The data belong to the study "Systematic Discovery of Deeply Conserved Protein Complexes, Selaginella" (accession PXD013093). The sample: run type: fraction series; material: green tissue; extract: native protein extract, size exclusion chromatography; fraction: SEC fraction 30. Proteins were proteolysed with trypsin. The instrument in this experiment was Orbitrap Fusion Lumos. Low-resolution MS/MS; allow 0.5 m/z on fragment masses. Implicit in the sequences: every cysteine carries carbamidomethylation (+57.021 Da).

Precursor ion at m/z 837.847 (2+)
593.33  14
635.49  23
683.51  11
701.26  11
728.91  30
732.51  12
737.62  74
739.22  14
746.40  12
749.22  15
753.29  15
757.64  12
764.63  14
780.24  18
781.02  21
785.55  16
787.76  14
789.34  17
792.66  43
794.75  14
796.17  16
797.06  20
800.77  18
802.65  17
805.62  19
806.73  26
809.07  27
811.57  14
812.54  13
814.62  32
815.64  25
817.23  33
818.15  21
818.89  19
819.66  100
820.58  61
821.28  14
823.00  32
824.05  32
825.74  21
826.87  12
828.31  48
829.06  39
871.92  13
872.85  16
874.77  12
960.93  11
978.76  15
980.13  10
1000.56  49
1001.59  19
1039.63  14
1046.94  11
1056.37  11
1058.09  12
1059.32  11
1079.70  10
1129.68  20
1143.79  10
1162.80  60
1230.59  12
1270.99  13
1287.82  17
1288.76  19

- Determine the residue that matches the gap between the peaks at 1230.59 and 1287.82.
  Gap 57.23: glycine (G), residue mass 57.02.

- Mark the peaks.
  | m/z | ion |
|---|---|
| 757.64 | y6 |
| 814.62 | y7 +G |
| 1000.56 | y8 +W |
| 1129.68 | y9 +E |
| 1230.59 | y10 +T |
| 1287.82 | y11 +G |
| 737.62 | y12 2+ +W |
| 781.02 | y13 2+ +S |
| 829.06 | p-H2O 2+ |
| 1001.59 | y8 M+1 |

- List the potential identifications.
  NSWGTEWGENGYM[Oxidation]K (99%)

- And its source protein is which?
  Uncharacterized protein (SELMODRAFT_24001, D8SAV1), residues 276 to 289 (not unique: other genes encoding it, 2).

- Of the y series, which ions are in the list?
  y6, y7, y8, y9, y10, y11, y12 and y13.